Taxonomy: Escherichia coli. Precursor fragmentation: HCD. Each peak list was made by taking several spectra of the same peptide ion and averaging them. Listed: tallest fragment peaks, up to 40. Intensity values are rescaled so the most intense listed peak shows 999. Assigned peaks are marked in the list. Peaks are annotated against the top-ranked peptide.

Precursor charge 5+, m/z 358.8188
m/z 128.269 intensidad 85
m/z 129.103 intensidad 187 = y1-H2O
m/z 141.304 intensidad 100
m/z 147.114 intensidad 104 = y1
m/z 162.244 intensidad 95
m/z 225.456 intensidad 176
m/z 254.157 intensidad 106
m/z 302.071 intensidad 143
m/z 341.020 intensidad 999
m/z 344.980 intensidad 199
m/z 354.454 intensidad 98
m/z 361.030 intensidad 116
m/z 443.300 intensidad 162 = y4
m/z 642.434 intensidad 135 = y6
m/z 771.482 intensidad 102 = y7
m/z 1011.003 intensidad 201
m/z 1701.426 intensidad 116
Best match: VQARPVPSALEKAPAKK
Probability: 90%
Calculated mass: 1789.0574 Da
Bonds covered: 4 of 16
Protein: DNA polymerase III subunit tau (dnaX, P06710)
Protein positions: 457-473
Species: Escherichia coli
Residues the ladder does not order: V1-L10, K12-A13, P14-K16